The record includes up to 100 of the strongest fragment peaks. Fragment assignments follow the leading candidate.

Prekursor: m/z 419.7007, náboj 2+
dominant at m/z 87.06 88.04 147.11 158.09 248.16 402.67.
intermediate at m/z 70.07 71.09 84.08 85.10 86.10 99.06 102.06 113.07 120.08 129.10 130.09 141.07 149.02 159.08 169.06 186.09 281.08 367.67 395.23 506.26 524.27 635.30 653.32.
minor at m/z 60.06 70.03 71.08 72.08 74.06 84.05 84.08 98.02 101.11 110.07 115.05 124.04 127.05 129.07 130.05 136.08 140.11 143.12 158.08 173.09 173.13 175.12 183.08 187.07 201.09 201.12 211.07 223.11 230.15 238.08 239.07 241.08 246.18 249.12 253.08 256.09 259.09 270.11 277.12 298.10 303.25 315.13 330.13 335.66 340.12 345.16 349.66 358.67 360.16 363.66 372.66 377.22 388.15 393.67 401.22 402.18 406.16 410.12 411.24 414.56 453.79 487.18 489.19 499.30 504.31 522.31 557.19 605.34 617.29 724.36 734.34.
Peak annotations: 147.11 (y1 +K), 248.16 (y2 +T), 395.23 (y3 +F), 524.27 (y4 +E), 653.32 (y5 +E), 724.36 (y6 +A), 186.09 (b2 +NA), 315.13 (b3 +E), 129.10 (y1-H2O), 130.09 (y1-NH3), 230.15 (y2-H2O), 377.22 (y3-H2O), 506.26 (y4-H2O), 635.30 (y5-H2O), 169.06 (b2-NH3), 298.10 (b3-NH3), 87.06 (a1), 158.09 (a2), 173.09 (int(AE-CO)), 183.08 (int(AE-H2O)), 201.09 (int(AE)), 241.08 (int(EE-H2O)), 249.12 (int(FT)), 259.09 (int(EE)), 277.12 (int(EF)), 388.15 (int(EEF-H2O)), 406.16 (int(EEF)), 74.06 (immonium T), 84.05 (immonium E-H2O), 84.08 (immonium K-NH3), 101.11 (immonium K), 102.06 (immonium E), 120.08 (immonium F)
Likeliest peptide: NAEEFTK
Probability correct: 99%
Other possibilities: none in contention
Modified residues: none
Molecular formula: C36H55N9O14
Theoretical neutral mass: 837.3868 Da
Precursor error: -0.0 ppm
Intensity explained: 52%
Cleavages seen: 6 of 6
Order not fixed by the main ion series: none

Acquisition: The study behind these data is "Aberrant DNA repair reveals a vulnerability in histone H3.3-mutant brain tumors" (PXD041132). The sample was prepared from Homo sapiens. Recorded for this sample: strain: U2OS; material: cells (histone gel bands from total extract). Digested with trypsin. Instrument: Q Exactive HF; fragmentation: HCD.